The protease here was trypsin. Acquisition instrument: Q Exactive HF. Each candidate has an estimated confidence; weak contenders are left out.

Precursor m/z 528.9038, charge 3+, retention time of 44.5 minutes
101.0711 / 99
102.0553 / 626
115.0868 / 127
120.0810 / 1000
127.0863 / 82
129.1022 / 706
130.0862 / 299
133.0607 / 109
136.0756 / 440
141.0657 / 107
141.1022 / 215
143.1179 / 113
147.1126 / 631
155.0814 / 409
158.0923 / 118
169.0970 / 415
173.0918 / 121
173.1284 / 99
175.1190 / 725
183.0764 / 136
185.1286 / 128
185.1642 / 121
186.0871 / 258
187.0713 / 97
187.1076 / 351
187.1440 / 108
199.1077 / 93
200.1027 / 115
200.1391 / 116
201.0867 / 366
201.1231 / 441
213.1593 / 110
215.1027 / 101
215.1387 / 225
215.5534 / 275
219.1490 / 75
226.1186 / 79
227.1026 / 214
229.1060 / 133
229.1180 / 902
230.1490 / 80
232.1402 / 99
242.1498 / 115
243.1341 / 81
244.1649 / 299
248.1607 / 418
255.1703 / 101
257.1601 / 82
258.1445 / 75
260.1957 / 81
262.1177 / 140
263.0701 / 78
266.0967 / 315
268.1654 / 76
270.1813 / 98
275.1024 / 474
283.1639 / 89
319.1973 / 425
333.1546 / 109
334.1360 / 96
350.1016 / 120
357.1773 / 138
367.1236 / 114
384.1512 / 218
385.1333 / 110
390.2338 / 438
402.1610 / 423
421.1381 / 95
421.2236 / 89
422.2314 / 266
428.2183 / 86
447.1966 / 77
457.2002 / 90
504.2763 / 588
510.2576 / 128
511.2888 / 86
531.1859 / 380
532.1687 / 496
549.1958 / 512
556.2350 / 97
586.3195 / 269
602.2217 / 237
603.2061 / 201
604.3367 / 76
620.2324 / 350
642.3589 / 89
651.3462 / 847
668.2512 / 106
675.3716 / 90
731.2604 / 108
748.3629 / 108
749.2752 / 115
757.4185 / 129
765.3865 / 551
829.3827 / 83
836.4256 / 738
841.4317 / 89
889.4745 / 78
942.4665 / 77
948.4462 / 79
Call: QASDM[Oxidation]AEANFNAATK
ID confidence: confident
PTMs: oxidation on M5
Share of listed intensity explained: 58%
Bonds covered: 12 of 14
Marked peaks: 101.07 -> a1+, 102.06 -> imm(E), 120.08 -> imm(F), 129.10 -> y1-H2O+, 130.09 -> y1-NH3+, 147.11 -> y1+, 155.08 -> internal AT-H2O, 158.09 -> internal AN-CO, 173.09 -> internal AT, 183.08 -> b2-NH3+, 186.09 -> internal AN, 187.11 -> y4-NH3++, 200.10 -> b2+, 201.09 -> internal AE, 230.15 -> y2-H2O+, 248.16 -> y2+, 262.12 -> internal NF, 263.07 -> internal DM[Oxidation], 319.20 -> y3+, 333.15 -> internal ANF, 350.10 -> internal SDM[Oxidation], 384.15 -> b4-H2O+, 385.13 -> b4-NH3+, 390.23 -> y4+, 402.16 -> b4+, 421.14 -> internal ASDM[Oxidation], 447.20 -> internal ANFN, 504.28 -> y5+, 531.19 -> b5-H2O+, 532.17 -> b5-NH3+, 549.20 -> b5+, 556.24 -> b6-CH4SO+, 602.22 -> b6-H2O+, 603.21 -> b6-NH3+, 620.23 -> b6+, 651.35 -> y6+, 731.26 -> b7-H2O+, 748.36 -> y7-NH3+, 749.28 -> b7+, 765.39 -> y7+, 836.43 -> y8+, 948.45 -> y9-NH3+